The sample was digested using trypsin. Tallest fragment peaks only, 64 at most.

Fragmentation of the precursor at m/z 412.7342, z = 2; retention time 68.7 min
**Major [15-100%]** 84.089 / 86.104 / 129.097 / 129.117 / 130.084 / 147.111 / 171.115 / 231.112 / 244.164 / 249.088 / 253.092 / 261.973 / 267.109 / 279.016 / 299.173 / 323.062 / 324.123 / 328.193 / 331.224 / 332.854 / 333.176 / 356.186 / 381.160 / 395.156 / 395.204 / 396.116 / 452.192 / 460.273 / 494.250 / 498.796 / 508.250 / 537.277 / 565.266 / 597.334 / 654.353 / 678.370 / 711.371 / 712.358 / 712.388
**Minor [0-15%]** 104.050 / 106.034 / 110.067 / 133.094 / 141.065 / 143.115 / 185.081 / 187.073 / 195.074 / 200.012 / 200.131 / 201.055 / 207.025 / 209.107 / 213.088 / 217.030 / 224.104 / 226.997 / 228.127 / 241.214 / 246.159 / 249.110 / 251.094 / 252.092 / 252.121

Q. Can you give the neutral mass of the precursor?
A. The value is 823.454 Da, the product of (m/z − 1.00728) and 2.

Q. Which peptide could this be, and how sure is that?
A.
1) LGGHEAIK (almost certain, 99%)

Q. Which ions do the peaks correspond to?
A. 130.084 y1-NH3; 143.115 a2; 147.111 y1; 171.115 b2; 200.131 a3; 228.127 b3; 299.173 y5^2; 324.123 int GHE; 331.224 y3; 356.186 y7^2; 460.273 y4; 494.250 b5; 537.277 a6; 565.266 b6; 597.334 y5; 654.353 y6; 678.370 b7; 711.371 y7